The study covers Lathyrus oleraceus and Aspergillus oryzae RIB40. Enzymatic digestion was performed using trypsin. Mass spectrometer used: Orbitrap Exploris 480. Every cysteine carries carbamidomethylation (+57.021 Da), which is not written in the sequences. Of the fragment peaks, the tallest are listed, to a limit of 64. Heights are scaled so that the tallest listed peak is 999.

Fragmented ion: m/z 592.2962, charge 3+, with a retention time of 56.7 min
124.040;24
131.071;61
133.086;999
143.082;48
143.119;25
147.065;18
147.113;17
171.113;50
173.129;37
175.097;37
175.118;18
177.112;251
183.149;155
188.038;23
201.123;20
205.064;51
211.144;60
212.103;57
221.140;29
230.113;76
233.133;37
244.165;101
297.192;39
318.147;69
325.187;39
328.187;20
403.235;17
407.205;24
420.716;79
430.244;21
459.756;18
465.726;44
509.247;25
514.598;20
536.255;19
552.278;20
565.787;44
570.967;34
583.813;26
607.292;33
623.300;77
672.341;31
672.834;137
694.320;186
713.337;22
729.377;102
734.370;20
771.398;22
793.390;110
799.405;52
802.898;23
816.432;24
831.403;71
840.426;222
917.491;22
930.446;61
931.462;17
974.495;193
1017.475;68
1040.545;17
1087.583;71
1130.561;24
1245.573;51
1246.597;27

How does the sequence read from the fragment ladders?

The precursor sits at m/z 592.2962 with charge 3+, so the neutral mass is 1773.867 Da.

y series from the C-terminal end, starting value H2O + H+ (19.018):
y1 175.118: +156.100 = R
y3 407.205: +232.087 = a gap consistent with M + T
y4 536.255: +129.050 = E
y5 607.292: +71.037 = A
y6 694.320: +87.028 = S
y7 793.390: +99.070 = V
y8 930.446: +137.056 = H
y9 1017.475: +87.029 = S
y10 1130.561: +113.086 = L/I
y11 1245.573: +115.012 = D
Subtract the last y ion from the whole peptide (MH+): 529.30 = a stretch that the mass alone does not identify

The b ladder begins at 1.007 (a proton) and is read from the N-terminus:
b2 171.113: +170.106 = a gap consistent with A + V, or G + L/I
b3 318.147: +147.034 = M(+15.99)

The complement of y 1245.573 lies 212.16 from b 318.147: a gap consistent with L/I + V

Together the steps give <gap 170.106>M[+15.9949]<gap 212.16>DLSHVSAE<gap 232.087>R, with each open stretch written as its mass. Leu and Ile weigh the same, so both are written L.

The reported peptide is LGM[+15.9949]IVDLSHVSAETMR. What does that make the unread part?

The gap of 170.106 is LG, calculated 170.106.
The gap of 212.16 is IV, calculated 212.152.
The gap of 232.087 is TM, calculated 232.088.
Peptide mass: 1773.875 Da (calculated).

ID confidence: very strong, 99%
Labelled peaks: 143.119 (a2), 171.113 (b2), 175.118 (y1), 318.147 (b3), 328.187 (int. IVD), 407.205 (y3), 465.726 (y8^2+), 509.247 (y9^2+), 536.255 (y4), 565.787 (y10^2+), 570.967 (p-CH4SO^3+), 607.292 (y5), 623.300 (y11^2+), 672.834 (y12^2+), 694.320 (y6), 729.377 (y13^2+), 793.390 (y7), 799.405 (y15-CH4SO^2+), 802.898 (y14^2+), 831.403 (y15^2+), 930.446 (y8), 1017.475 (y9), 1130.561 (y10), 1245.573 (y11)
Probably co-isolated: AASLPASFSGFK [z=2] - 143.082 (b2), 147.113 (y1), 230.113 (b3), 672.341 (y6), 840.426 (y8), 1040.545 (y10)